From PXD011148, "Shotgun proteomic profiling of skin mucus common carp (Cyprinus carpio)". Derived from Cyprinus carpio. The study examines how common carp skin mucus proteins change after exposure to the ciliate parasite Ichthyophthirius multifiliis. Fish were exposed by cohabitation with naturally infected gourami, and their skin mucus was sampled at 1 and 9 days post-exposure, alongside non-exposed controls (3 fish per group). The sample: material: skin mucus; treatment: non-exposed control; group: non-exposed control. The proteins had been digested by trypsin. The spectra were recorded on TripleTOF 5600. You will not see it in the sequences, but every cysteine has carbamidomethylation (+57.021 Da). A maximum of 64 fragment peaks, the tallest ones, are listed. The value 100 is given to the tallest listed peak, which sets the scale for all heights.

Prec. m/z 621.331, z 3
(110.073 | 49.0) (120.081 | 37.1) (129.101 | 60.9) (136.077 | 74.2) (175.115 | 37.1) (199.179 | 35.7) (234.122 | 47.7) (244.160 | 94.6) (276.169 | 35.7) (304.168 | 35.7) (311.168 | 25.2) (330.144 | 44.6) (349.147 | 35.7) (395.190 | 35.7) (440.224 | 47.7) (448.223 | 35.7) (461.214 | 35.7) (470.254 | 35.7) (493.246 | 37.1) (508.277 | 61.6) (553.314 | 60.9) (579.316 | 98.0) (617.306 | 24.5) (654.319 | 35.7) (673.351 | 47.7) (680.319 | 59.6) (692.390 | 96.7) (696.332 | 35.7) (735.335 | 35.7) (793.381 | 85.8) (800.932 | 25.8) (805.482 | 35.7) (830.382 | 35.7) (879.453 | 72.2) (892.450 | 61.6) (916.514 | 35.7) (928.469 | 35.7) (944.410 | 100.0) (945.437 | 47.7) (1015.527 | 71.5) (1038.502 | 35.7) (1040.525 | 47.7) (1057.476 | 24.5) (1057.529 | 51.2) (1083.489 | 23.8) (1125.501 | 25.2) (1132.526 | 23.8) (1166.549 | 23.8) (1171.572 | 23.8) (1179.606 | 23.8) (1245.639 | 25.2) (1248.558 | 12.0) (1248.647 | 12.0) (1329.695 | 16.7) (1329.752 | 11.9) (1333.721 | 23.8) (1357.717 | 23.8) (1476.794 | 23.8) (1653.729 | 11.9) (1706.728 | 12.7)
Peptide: NFQARPDDILIATYPK [99%]
Modified residues: none
Chemical formula: C85H132N22O25
Matched intensity: 30%
Neutral mass: 1860.971 Da
Fragment matches:
120.081 → F immonium
129.101 → y1-H2O
136.077 → Y immonium
234.122 → a2
440.224 → internal ARPD
461.214 → b4
508.277 → y4
579.316 → y5
617.306 → b5
692.390 → y6
800.932 → y14(2+)
805.482 → y7
944.410 → b8